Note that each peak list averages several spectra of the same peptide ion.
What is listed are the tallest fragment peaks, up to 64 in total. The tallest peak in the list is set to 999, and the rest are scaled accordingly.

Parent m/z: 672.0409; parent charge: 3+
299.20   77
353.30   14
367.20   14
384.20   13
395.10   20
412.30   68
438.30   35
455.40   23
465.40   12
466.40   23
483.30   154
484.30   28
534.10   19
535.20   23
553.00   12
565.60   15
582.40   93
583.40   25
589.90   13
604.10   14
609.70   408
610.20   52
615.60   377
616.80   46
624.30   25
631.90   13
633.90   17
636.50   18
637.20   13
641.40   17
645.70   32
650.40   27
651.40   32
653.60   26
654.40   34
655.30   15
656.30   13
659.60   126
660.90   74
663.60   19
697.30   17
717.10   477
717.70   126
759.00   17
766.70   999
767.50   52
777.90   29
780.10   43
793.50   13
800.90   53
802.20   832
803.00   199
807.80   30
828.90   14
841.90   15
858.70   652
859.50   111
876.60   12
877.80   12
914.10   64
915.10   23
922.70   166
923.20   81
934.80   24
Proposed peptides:
  GIQLAVDNVVEFLQANKR 0.99
Elemental formula: C89H148N26O27
Calculated mass: 2013.1007 Da
Share of listed intensity explained: 67%
Source protein: Heat shock protein 60, mitochondrial (hsp60, Q09864)
Location: 150-167
Species: Schizosaccharomyces pombe
Residues the ladder does not order: G1-I2, N8-R18
Matched peaks:
b3: 299.20
b4: 412.30
b5: 483.30
b5 iso1: 484.30
b6: 582.40
b6 iso1: 583.40
y16 3+: 615.60
y11-H2O 2+: 650.40
y11 2+: 659.60
y12 2+: 717.10
y13 2+: 766.70
y14 2+: 802.20
y15 2+: 858.70
y16 2+: 922.70

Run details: Sample origin: Schizosaccharomyces pombe. Fragmentation method: CID. Fragment masses are of low resolution, good to about 0.5 m/z.